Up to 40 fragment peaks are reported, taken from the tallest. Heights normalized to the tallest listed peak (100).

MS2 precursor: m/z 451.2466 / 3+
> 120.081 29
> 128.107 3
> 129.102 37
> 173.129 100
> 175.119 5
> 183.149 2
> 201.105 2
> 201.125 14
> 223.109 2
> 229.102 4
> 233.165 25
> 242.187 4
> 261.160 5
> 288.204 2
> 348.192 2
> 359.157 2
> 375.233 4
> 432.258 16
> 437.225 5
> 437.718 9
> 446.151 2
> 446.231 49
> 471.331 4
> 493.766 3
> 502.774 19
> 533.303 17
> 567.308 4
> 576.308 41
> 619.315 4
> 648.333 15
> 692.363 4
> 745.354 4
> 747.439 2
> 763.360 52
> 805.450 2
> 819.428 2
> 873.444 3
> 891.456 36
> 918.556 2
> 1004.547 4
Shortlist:
* SLFLKDDTGSIR 99%
PTMs: none
Molecular formula: C59H98N16O20
Calculated mass: 1350.7143 Da
Intensity explained: 87%
Bond coverage: 10 of 11
Organism: Methanococcus maripaludis
Explained peaks: [(120.08, "imm F"), (173.13, "a2"), (175.12, "y1"), (201.13, "b2"), (233.17, "int(LF-CO)"), (242.19, "int(LK)"), (261.16, "int(LF)"), (288.20, "y2"), (348.19, "b3"), (359.16, "int(KDD)"), (375.23, "y3"), (432.26, "y4"), (437.23, "y8-H2O^2+"), (437.72, "y8-NH3^2+"), (446.23, "y8^2+"), (493.77, "y9-H2O^2+"), (502.77, "y9^2+"), (533.30, "y5"), (567.31, "y10-H2O^2+"), (576.31, "y10^2+"), (648.33, "y6"), (745.35, "y7-H2O"), (763.36, "y7"), (819.43, "b7"), (873.44, "y8-H2O"), (891.46, "y8"), (1004.55, "y9")]

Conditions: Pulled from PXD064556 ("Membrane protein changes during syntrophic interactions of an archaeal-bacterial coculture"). Organisms in this study: Nitratidesulfovibrio vulgaris str. Hildenborough and Methanococcus maripaludis S2. Sample conditions: treatment: monoculture; material: whole cells; medium: CCMA medium, anaerobic, 37 °C; time: stationary phase. The protease here was trypsin. Fragmentation by HCD; spectra measured on Orbitrap Exploris 480.